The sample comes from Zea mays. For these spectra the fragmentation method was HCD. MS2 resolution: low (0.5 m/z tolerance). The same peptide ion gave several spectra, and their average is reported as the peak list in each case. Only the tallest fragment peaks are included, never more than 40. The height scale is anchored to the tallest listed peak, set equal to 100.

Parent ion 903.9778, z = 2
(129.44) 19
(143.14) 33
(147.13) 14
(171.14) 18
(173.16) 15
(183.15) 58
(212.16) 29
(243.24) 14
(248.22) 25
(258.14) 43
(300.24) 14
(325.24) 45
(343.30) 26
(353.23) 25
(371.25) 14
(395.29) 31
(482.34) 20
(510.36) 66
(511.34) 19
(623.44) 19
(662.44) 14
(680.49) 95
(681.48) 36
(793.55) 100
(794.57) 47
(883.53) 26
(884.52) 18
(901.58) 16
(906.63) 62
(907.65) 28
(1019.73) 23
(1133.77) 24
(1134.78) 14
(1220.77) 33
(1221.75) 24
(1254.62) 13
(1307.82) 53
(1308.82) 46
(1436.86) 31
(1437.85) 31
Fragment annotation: y1 at 147.13; y2 at 248.22; y3 at 395.29; y4 at 510.36; y5 at 623.44; y6 at 680.49; y7 at 793.55; y8 at 906.63; y9 at 1019.73; y10 at 1133.77; y11 at 1220.77; y12 at 1307.82; y13 at 1436.86; b3 at 258.14; b4 at 371.25; b9 at 901.58; y6-H2O at 662.44; b2-H2O at 183.15; b4-H2O at 353.23; b5-H2O at 482.34; b9-H2O at 883.53; a2 at 173.16; a4 at 343.30; y4 M+1 at 511.34; y6 M+1 at 681.48; y7 M+1 at 794.57; y8 M+1 at 907.65; y10 M+1 at 1134.78; y11 M+1 at 1221.75; y12 M+1 at 1308.82; y13 M+1 at 1437.85
Best hit: EAGLESSNLILGIDFTK (99%)
Formula: C80H131N19O28; Theoretical neutral mass: 1805.9411 Da; Explained intensity: 84%; Order taken from the database: E1-G3